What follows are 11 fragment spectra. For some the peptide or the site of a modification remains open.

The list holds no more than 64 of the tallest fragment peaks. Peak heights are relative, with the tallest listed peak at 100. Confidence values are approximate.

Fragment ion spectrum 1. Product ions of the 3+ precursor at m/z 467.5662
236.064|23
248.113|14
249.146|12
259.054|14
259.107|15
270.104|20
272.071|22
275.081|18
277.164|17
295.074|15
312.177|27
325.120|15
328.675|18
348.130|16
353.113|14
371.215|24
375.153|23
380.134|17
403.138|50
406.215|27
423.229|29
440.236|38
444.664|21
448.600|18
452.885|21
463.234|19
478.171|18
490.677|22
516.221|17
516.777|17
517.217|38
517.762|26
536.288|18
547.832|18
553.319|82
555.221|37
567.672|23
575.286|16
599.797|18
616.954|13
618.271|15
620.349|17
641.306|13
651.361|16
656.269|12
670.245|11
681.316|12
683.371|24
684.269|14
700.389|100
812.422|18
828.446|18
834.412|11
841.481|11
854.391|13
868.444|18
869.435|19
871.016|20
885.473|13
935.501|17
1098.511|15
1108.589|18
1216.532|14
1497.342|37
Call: C[Carbamidomethyl]NQLGQFLQHR
Reliability: 0.99
Also possible: nothing close
Calculated mass: 1399.6779 Da | Measured neutral mass: 1399.677 Da
Fragment matches: b2 275.081; y4++ 277.164; y2 312.177; b3 403.138; y6-NH3++ 406.215; y3 440.236; b4 516.221; y4-NH3 536.288; y4 553.319; b6-NH3 684.269; y5 700.389; y6 828.446; y7-NH3 868.444; y7 885.473

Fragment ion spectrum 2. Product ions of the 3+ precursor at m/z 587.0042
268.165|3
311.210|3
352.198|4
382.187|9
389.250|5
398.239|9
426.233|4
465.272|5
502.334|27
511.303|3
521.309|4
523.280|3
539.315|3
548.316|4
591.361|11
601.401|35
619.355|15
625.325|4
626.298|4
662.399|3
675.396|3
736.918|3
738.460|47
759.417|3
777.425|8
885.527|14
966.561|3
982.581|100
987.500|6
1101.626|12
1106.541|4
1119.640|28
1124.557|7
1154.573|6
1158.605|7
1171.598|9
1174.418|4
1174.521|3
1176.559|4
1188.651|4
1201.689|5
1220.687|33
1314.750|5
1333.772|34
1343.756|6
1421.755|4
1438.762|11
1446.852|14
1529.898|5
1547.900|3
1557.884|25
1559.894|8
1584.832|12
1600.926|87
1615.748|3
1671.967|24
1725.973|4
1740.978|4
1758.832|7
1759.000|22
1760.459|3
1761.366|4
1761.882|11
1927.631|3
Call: S[Dehydrated]AATLITHPFHVITLR
Reliability: 0.50
Also possible: SAAT[Dehydrated]LITHPFHVITLR (0.35); something else (0.15)
Measured neutral mass: 1757.991 Da
Fragment matches (best match): internal ITH 352.198; internal HPF 382.187; y3 389.250; a5 398.239; b5 426.233; y4 502.334; b6-H2O 521.309; b6 539.315; y5 601.401; y6 738.460; b8-H2O 759.417; b8 777.425; y7 885.527; y8 982.581; y9-H2O 1101.626; y9 1119.640; b11 1158.605; y10 1220.687; y11 1333.772; y12 1446.852; y13-H2O 1529.898; y13 1547.900; y14-H2O 1600.926; y15-H2O 1671.967; p 1759.000

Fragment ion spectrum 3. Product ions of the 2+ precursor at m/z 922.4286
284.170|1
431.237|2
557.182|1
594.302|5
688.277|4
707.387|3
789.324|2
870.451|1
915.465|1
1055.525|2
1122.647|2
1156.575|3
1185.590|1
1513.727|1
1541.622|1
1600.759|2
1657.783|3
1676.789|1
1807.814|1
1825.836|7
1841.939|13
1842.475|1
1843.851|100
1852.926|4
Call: GEGSDELTQGYIYFHK
Reliability: 0.99
Also possible: nothing close
Calculated mass: 1842.8424 Da | Measured neutral mass: 1842.843 Da
Fragment matches: y2 284.170; y3 431.237; b6-H2O 557.182; y4 594.302; b7 688.277; y5 707.387; b8 789.324; y6 870.451; y8 1055.525; y9 1156.575; y12 1513.727; y13 1600.759; y14 1657.783; p 1843.851

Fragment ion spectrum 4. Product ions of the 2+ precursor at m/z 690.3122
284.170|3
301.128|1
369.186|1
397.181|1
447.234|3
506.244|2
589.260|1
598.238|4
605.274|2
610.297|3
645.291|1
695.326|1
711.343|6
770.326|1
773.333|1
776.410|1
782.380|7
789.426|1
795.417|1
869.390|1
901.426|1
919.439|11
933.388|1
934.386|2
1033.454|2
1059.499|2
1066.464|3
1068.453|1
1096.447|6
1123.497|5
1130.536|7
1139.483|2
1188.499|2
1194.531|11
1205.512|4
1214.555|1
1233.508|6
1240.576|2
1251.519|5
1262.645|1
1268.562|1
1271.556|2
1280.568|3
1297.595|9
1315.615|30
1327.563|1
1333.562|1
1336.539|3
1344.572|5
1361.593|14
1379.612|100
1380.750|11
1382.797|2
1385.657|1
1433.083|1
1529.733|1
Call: GQAGM[Oxidation]HATYYHK
Reliability: 0.99
Also possible: nothing close
Calculated mass: 1378.6088 Da | Measured neutral mass: 1378.610 Da
Fragment matches: y2 284.170; b5-CH4SO 397.181; y3 447.234; y10-NH3++ 589.260; b6 598.238; b7-CH4SO 605.274; y4 610.297; y5 711.343; b8 770.326; y6 782.380; b9-CH4SO 869.390; y7-H2O 901.426; y7 919.439; b9 933.388; y9-CH4SO 1059.499; y8 1066.464; a10 1068.453; b10 1096.447; y9 1123.497; y10-CH4SO 1130.536; y10 1194.531; a11 1205.512; b11 1233.508; p 1379.612

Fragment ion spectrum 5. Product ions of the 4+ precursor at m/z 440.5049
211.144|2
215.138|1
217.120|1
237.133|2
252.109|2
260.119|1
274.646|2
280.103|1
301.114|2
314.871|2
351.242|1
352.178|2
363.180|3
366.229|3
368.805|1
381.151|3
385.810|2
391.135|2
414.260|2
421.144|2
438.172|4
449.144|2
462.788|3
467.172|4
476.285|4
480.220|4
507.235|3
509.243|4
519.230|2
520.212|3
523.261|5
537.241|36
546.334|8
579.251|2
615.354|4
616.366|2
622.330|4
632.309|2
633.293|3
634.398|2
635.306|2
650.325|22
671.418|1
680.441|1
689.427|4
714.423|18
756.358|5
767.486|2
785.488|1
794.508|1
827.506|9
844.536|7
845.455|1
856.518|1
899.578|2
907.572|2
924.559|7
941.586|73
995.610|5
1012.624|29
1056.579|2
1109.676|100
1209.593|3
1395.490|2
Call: no reliable match
Measured neutral mass: 1757.990 Da

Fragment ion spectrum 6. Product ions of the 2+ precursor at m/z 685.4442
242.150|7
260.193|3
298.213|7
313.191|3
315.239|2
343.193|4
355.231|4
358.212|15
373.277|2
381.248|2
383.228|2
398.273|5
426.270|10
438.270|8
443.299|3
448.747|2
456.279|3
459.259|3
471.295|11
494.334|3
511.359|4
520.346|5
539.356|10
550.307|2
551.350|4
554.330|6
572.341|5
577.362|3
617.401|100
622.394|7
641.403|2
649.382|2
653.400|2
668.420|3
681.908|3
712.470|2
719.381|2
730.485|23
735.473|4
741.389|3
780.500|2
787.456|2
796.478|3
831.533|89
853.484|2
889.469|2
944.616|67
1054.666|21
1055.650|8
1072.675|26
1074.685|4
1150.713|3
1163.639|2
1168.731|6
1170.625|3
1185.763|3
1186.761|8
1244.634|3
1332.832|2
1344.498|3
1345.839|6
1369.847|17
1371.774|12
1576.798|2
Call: ALLQITIPFLLK
Reliability: 0.99
Also possible: nothing close
Calculated mass: 1368.8745 Da | Measured neutral mass: 1368.874 Da
Fragment matches: internal LQ 242.150; y2 260.193; b3 298.213; internal LLQ 355.231; internal IPF 358.212; y3 373.277; a4 398.273; b4 426.270; internal LQIT 456.279; internal TIPF 459.259; internal IPFL 471.295; a5 511.359; y4 520.346; b5 539.356; y5 617.401; b6-H2O 622.394; y11-NH3++ 641.403; y6 730.485; b7-H2O 735.473; y7 831.533; y8 944.616; y9-H2O 1054.666; y9-NH3 1055.650; y9 1072.675; y10-NH3 1168.731; y10 1185.763

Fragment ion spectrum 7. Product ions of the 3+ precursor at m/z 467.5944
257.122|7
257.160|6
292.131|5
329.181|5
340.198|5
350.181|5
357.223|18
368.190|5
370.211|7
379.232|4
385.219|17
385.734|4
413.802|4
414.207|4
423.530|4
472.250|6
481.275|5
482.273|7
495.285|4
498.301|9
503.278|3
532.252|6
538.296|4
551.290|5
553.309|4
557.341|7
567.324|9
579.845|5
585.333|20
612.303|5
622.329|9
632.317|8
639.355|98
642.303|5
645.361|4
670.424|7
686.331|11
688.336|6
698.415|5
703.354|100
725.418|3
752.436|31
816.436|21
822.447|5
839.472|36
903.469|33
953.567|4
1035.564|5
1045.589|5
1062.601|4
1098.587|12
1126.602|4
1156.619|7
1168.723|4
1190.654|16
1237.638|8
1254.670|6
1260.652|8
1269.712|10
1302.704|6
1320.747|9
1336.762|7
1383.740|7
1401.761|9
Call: KQQISLAT[Dehydrated]QM[Oxidation]VR
Reliability: 0.90
Also possible: nothing close
Calculated mass: 1399.7606 Da | Measured neutral mass: 1399.761 Da
Fragment matches: internal QQ 257.122; b2 257.160; internal QIS 329.181; a3 357.223; b3-NH3 368.190; b3 385.219; b4-NH3 481.275; b4 498.301; y4-NH3 532.252; a5 557.341; b5-H2O 567.324; b5 585.333; y5 632.317; y6-CH4SO 639.355; a6 670.424; y6-NH3 686.331; b6 698.415; y6 703.354; y7-CH4SO 752.436; y7 816.436; y8-CH4SO 839.472; y8 903.469; y10-H2O 1126.602

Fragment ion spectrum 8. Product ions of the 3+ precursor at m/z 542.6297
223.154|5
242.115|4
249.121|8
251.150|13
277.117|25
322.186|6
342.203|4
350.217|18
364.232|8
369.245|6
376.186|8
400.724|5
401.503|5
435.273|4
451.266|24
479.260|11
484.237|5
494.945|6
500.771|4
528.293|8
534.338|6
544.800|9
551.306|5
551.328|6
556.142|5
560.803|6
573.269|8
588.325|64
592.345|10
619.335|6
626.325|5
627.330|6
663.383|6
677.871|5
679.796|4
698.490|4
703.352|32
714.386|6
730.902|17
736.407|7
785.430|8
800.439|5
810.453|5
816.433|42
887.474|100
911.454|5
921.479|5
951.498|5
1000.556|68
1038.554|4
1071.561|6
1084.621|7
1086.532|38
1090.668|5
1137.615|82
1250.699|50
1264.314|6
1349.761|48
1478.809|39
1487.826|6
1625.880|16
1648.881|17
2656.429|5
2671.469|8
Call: FEVIHLALDHYLR
Reliability: 0.99
Also possible: nothing close
Calculated mass: 1624.8726 Da | Measured neutral mass: 1624.867 Da
Fragment matches: internal IH-CO 223.154; a2 249.121; internal IH 251.150; b2 277.117; internal HLA 322.186; internal EVI 342.203; internal VIH 350.217; internal IHL 364.232; b3 376.186; internal IHLA 435.273; y3 451.266; internal EVIH 479.260; y9-NH3++ 560.803; y4 588.325; b5 626.325; y5 703.352; y12-H2O++ 730.902; b7 810.453; y6 816.433; y7 887.474; y8 1000.556; b9 1038.554; y9 1137.615; y10 1250.699; y11 1349.761; y12 1478.809; p 1625.880

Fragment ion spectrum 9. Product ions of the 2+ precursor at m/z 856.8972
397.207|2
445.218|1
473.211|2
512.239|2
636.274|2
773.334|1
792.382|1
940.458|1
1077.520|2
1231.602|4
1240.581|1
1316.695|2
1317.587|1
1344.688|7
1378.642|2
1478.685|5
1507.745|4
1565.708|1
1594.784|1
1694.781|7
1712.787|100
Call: FSTHYHSLVEDYSK
Reliability: 0.90
Also possible: nothing close
Calculated mass: 1711.7842 Da | Measured neutral mass: 1711.780 Da
Fragment matches: y3 397.207; a4 445.218; b4 473.211; y4 512.239; b5 636.274; b6 773.334; y8 940.458; y9 1077.520; y10 1240.581; y12 1478.685; y13 1565.708; p 1712.787

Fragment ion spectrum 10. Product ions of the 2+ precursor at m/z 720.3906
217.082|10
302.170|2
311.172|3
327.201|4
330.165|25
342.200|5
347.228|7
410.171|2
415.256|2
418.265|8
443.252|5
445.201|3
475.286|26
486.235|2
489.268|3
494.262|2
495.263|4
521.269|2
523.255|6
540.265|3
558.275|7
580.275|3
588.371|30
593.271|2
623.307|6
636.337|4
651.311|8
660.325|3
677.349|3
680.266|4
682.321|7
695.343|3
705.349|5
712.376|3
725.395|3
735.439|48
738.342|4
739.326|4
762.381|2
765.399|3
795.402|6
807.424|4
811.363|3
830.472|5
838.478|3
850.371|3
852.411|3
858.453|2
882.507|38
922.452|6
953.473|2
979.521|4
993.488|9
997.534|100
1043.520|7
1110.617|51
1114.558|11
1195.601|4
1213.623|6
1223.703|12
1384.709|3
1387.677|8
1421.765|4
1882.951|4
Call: SEIIDFFLGASLK
Reliability: 0.99
Also possible: nothing close
Calculated mass: 1438.7708 Da | Measured neutral mass: 1438.767 Da
Fragment matches: b2 217.082; a3 302.170; b3 330.165; internal IID 342.200; y3 347.228; internal DFF 410.171; a4 415.256; y4 418.265; b4 443.252; y5 475.286; internal IIDF 489.268; internal IDFF 523.255; b5-H2O 540.265; b5 558.275; y6 588.371; a6 677.349; b6 705.349; y7 735.439; b7 852.411; y8 882.507; y9-H2O 979.521; y9 997.534; y10 1110.617; y11 1223.703

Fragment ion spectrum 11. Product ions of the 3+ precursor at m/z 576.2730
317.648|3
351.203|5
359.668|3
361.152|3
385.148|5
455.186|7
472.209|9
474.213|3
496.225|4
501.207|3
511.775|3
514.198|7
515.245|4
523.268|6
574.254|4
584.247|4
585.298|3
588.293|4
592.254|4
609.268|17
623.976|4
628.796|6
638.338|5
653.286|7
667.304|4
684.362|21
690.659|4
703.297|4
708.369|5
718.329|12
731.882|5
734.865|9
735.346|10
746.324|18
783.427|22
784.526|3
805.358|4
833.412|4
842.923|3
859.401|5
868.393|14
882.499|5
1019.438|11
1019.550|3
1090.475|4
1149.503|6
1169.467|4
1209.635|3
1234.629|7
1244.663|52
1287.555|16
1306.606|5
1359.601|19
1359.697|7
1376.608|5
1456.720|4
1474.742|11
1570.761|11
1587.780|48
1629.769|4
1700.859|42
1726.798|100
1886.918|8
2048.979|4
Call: QFSYT[Dehydrated]HIC[Carbamidomethyl]AGASAFGK
Reliability: 0.35
Also possible: QFS[Dehydrated]YTHIC[Carbamidomethyl]AGASAFGK (0.30); something else (0.35)
Measured neutral mass: 1725.797 Da
Fragment matches (best match): y3 351.203; b10++ 574.254; b5 609.268; b12++ 653.286; y8 708.369; a6 718.329; b6 746.324; b7 859.401; y9 868.393; b8 1019.438; b9 1090.475; b12-H2O 1287.555; b13-NH3 1359.601; b13 1376.608; p 1726.798

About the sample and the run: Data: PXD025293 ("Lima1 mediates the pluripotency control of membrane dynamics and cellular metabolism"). The specimen is from Mus musculus. Proximity-biotinylated lysates (1 mg) digested with LysC/trypsin; biotinylated peptides enriched with anti-biotin antibody beads; C18 Stage tips; nanoElute C18 90 min gradient; timsTOF Pro positive mode PASEF. The proteins underwent trypsin digestion. Source instrument: timsTOF Pro. Peaks come from MaxQuant's processed lists, in which most multiply charged fragments are given as 1+.